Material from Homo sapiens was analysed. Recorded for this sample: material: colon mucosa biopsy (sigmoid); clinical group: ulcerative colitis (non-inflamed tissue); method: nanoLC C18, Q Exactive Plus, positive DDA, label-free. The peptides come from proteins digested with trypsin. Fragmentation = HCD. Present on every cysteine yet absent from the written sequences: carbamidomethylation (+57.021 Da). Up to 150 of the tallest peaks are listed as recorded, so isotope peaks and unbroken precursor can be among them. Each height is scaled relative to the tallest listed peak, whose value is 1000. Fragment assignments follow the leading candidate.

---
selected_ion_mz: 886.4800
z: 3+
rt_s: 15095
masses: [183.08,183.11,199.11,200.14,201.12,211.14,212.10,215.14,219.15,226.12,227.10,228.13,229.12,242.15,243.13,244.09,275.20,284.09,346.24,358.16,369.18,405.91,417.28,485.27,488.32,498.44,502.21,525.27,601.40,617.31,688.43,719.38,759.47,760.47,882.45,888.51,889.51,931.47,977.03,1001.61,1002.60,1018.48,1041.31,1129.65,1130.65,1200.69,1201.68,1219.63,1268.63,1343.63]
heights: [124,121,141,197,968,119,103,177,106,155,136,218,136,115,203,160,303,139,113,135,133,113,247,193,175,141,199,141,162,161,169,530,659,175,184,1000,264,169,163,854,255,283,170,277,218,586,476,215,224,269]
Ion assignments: [(275.20, "y(2)"), (346.24, "y(3)"), (417.28, "y(4)"), (488.32, "y(5)"), (601.40, "y(6)"), (688.43, "y(7)"), (759.47, "y(8)"), (888.51, "y(9)"), (1001.61, "y(10)"), (1129.65, "y(11)"), (1200.69, "y(12)"), (201.12, "b(2)"), (502.21, "b(5)"), (1343.63, "b(12)"), (1219.63, "y(23)-H2O++"), (183.11, "b(2)-H2O"), (369.18, "b(4)-H2O"), (200.14, "int. AK"), (215.14, "int. LE-CO"), (229.12, "int. DL"), (242.15, "int. QI"), (243.13, "int. LE"), (244.09, "int. DQ"), (485.27, "int. LKDQ"), (760.47, "y(8) isotope"), (889.51, "y(9) isotope")]
Suggested sequence: SLEGDLEDLKDQIAQLEASLAAAKK with an M+1 precursor
Assignment confidence: good
Backbone bonds with an ion: 14 of 24
Protein's organism: Homo sapiens
Observed mass: 2656.418 Da (M+1 peak)
Residues whose order the peaks leave open: S1-L2, E3-D5, L6-Q12